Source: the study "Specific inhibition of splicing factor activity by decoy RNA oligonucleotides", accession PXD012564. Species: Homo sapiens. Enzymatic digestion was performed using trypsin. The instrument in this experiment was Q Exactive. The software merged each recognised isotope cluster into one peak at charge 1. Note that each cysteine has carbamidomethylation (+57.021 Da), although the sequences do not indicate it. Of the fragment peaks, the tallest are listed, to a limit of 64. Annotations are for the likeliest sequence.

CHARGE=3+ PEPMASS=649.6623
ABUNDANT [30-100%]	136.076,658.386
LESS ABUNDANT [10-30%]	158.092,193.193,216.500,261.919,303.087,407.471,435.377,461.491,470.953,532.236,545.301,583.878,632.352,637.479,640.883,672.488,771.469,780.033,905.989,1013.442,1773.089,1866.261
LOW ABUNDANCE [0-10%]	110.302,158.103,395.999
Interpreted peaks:
imm(Y): 136.076
y1-NH3: 158.092
y4: 545.301
y5: 658.386
y6: 771.469
b9: 1013.442
ID: TPEQVAEEEYLLQELR (prob. 0.90)
Modified residues: none
From protein: DNA methyltransferase 1-associated protein 1 (DMAP1, Q9NPF5)
Protein's organism: Homo sapiens
Order taken from the database: T1-E9, Q13-R16